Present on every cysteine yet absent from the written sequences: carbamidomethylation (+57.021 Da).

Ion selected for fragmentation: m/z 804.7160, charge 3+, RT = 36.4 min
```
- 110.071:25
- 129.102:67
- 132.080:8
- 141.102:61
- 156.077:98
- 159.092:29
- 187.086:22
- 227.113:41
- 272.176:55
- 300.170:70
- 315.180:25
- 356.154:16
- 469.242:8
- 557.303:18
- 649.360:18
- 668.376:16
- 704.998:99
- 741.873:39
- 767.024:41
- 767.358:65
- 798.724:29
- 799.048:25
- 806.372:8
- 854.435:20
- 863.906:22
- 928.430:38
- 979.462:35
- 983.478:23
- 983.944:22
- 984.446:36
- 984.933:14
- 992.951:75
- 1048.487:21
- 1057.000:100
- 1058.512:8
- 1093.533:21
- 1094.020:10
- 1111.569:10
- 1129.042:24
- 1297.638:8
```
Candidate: LWKEEEDGQWKEEQKLEAH [0.90]
Calculated monoisotopic mass: 2411.1394 Da | Intensity explained: 80% | Neutral mass: 2411.126 Da
Peak annotations:
```
- 110.071:25 Imm-H
- 129.102:67 ?
- 132.080:8 ?
- 141.102:61 ?
- 156.077:98 y1
- 159.092:29 Imm-W
- 187.086:22 ?
- 227.113:41 y2
- 272.176:55 a2
- 300.170:70 b2
- 315.180:25 internal WK
- 356.154:16 y3
- 469.242:8 y4
- 557.303:18 b4
- 649.360:18 ?
- 668.376:16 ?
- 704.998:99 y17^3
- 741.873:39 y12^2
- 767.024:41 y18^3
- 767.358:65 y18^3 isotope
- 798.724:29 prec-18^3
- 799.048:25 prec-17^3
- 806.372:8 ?
- 854.435:20 y7
- 863.906:22 y14^2
- 928.430:38 y15^2
- 979.462:35 ?
- 983.478:23 y8
- 983.944:22 y16-18^2
- 984.446:36 y16-17^2
- 984.933:14 ?
- 992.951:75 y16^2
- 1048.487:21 y17-17^2
- 1057.000:100 y17^2
- 1058.512:8 ?
- 1093.533:21 b17^2
- 1094.020:10 ?
- 1111.569:10 y9
- 1129.042:24 b18^2
- 1297.638:8 y10
```

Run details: In terms of species, the sample is from Homo sapiens. The experiment used HCD for fragmentation.